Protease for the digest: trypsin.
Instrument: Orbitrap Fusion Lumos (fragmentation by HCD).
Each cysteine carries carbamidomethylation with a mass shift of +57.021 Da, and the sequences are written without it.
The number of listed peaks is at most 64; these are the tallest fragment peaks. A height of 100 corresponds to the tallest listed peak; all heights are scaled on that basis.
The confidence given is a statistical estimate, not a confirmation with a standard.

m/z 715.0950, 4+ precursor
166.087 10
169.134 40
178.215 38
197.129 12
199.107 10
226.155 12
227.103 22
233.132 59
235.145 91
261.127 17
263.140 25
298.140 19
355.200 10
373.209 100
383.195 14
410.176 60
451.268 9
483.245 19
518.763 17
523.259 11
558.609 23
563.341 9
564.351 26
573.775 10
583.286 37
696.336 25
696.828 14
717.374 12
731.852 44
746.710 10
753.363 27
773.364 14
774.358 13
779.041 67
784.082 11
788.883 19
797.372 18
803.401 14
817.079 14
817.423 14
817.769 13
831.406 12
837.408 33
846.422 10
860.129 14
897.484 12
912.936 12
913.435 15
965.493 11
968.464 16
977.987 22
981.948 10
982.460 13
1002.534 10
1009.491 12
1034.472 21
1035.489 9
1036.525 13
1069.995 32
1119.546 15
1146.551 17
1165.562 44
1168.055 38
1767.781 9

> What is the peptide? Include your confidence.
YVM[+15.9949]LPVADQYNCIKHYEGSTVPEK
Confidence in the match: confident
Alternative assignments: none

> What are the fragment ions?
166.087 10 none
169.134 40 none
178.215 38 none
197.129 12 none
199.107 10 none
226.155 12 none
227.103 22 none
233.132 59 none
235.145 91 a2
261.127 17 none
263.140 25 b2
298.140 19 none
355.200 10 y3-H2O
373.209 100 y3
383.195 14 int PVAD
410.176 60 b3
451.268 9 none
483.245 19 none
518.763 17 none
523.259 11 b4
558.609 23 none
563.341 9 none
564.351 26 none
573.775 10 y10++
583.286 37 none
696.336 25 none
696.828 14 none
717.374 12 y7
731.852 44 none
746.710 10 none
753.363 27 none
773.364 14 none
774.358 13 none
779.041 67 y20+++
784.082 11 none
788.883 19 none
797.372 18 none
803.401 14 none
817.079 14 none
817.423 14 none
817.769 13 none
831.406 12 y14++
837.408 33 none
846.422 10 y8
860.129 14 none
897.484 12 none
912.936 12 y15++
913.435 15 y15++ isotope
965.493 11 none
968.464 16 y16-NH3++
977.987 22 none
981.948 10 none
982.460 13 none
1002.534 10 none
1009.491 12 y9
1034.472 21 y17++
1035.489 9 none
1036.525 13 none
1069.995 32 y18++
1119.546 15 y19++
1146.551 17 y10
1165.562 44 none
1168.055 38 y20++
1767.781 9 none

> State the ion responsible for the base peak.
m/z 373.209 = y3; the last 3 residues (PEK), charge 1+.

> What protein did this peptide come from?
Peptidase S1 domain-containing protein (EGK_12957, G7NQN4), residues 279 to 302 (shared; other genes: 3).

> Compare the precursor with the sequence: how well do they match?
Theory gives m/z 715.0938; the error is then +1.6 ppm.

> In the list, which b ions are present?
b2, b3 and b4.